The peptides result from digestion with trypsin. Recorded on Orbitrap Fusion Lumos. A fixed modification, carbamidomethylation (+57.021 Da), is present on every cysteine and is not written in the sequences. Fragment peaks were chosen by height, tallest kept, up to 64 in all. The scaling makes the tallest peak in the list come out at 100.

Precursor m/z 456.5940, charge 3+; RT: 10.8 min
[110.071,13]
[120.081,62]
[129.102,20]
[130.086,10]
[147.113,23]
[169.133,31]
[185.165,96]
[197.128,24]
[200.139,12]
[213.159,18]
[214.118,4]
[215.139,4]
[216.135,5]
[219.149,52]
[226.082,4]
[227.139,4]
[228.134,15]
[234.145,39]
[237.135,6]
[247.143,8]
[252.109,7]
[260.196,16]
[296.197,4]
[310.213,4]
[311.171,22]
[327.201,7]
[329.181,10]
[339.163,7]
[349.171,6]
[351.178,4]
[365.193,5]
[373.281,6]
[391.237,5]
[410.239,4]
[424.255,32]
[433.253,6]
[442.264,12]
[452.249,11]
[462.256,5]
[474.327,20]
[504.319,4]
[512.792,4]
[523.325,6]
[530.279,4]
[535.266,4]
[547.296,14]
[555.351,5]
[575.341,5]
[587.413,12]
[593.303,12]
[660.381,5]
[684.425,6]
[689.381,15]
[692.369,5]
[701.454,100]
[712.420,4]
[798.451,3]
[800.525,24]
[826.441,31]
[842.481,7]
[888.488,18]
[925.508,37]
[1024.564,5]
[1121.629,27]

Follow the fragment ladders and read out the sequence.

The precursor ion at m/z 456.5940 carries charge 3+, so its neutral mass is 1366.760 Da.

From a start of water plus a proton (19.018), the y ions read from the C-terminal end:
y1 147.113: +128.095 = K
y2 234.145: +87.032 = S
y3 349.171: +115.026 = D
y4 462.256: +113.085 = L/I
y5 575.341: +113.085 = L/I
y6 689.381: +114.040 = N
y7 826.441: +137.060 = H
y8 925.508: +99.067 = V
y10 1121.629: +196.121 = possibly P + V (order not shown)
Gap between the last y ion and the whole peptide (MH+): 246.14 = possibly F + V (order not shown)

Together the steps give {246.14}{196.121}VHNLLDSK, with each open stretch written as its mass. Each L may be isoleucine.

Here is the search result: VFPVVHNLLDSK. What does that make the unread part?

246.14: VF, 246.137 by calculation
196.121: PV, 196.121 by calculation
Its calculated mass is 1366.761 Da, and the precursor gives 1366.760.

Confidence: almost certain, 99%
Peak identities: 110.071: Imm-H, 120.081: Imm-F, 129.102: y(1)-18, 130.086: y(1)-17, 147.113: y(1), 216.135: y(2)-18, 219.149: a(2), 234.145: y(2), 247.143: b(2), 296.197: PVV internal, 349.171: y(3), 351.178: VHN internal, 365.193: HNL internal, 433.253: PVVH internal, 462.256: y(4), 512.792: y(9)^2+, 547.296: PVVHN internal, 575.341: y(5), 660.381: PVVHNL internal, 689.381: y(6), 826.441: y(7), 925.508: y(8), 1121.629: y(10)